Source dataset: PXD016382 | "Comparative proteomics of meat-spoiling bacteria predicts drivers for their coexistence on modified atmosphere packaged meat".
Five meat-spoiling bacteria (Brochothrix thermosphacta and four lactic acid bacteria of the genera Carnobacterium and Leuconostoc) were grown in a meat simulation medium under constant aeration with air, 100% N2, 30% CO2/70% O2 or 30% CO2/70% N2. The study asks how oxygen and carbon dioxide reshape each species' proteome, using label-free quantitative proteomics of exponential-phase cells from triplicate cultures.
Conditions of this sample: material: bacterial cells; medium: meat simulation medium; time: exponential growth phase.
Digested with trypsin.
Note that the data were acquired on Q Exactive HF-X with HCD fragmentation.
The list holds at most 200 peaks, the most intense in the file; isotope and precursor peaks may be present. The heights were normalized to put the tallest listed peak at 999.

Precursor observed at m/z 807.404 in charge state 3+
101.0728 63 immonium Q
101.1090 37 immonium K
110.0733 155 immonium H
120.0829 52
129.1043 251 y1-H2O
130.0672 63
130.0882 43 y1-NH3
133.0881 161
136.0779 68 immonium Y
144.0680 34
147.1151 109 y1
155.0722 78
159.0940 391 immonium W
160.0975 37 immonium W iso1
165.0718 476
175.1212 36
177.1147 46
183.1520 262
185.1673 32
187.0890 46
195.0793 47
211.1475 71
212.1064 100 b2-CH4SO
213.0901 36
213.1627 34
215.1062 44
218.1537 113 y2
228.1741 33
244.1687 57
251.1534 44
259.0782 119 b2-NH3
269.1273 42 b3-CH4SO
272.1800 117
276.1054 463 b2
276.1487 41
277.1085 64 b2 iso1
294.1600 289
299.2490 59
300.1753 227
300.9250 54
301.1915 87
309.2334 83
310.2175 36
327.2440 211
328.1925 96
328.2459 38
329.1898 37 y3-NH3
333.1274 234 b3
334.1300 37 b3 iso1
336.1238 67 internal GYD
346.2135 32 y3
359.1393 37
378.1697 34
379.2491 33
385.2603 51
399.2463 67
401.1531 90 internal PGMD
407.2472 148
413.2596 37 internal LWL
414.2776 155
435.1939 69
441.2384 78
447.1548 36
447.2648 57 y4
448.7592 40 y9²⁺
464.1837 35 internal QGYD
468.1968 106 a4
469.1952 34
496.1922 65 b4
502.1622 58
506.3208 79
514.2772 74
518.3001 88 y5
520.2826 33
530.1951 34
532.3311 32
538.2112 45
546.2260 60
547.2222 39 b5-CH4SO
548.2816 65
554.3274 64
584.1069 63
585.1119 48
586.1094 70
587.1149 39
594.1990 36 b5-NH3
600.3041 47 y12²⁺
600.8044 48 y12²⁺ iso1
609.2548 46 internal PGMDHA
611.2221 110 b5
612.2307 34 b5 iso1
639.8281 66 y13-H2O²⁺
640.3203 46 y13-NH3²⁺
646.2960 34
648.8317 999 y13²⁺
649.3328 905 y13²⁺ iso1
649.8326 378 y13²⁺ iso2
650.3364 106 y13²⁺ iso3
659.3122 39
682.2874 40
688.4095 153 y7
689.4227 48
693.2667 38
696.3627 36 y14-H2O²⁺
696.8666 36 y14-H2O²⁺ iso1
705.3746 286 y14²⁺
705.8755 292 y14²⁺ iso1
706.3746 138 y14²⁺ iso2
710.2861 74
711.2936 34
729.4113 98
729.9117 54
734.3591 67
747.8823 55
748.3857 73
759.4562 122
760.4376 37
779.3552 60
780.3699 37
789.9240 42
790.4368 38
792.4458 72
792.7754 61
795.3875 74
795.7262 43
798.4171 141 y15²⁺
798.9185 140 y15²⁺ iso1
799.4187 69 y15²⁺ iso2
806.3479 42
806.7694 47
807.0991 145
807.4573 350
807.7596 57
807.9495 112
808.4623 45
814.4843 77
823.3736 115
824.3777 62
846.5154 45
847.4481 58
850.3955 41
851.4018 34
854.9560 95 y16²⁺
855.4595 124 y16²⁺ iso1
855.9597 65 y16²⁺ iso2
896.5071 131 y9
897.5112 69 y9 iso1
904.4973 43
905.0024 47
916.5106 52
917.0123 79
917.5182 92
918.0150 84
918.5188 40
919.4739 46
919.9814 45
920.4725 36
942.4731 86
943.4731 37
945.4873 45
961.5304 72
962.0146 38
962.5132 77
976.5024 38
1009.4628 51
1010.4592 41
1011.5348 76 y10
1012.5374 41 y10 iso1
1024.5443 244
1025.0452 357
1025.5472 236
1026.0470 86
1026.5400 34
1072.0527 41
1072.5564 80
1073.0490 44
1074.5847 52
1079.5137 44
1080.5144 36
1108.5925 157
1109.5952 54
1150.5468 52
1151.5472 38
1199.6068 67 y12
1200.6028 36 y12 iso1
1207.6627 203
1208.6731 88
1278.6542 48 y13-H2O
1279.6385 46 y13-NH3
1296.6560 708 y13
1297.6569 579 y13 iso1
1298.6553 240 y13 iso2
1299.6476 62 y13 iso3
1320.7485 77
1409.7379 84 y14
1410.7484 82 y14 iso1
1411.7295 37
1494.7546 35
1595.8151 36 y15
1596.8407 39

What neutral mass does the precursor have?
First m/z − 1.00728, then × 3: 2419.190 Da.

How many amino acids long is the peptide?
A total of 22 residues.

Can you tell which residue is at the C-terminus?
K, that is, lysine.

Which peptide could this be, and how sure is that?
M(+15.99)QGYDTLWLPGMDHAGIATQAK [0.90]

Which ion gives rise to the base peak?
Ion: y13²⁺. m/z: 648.8317. Corresponds to the last 13 residues (PGMDHAGIATQAK), charge 2+.

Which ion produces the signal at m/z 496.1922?
The ion b4 gives the peak at m/z 496.1922; it corresponds to the first 4 residues (MQGY), charge 1+.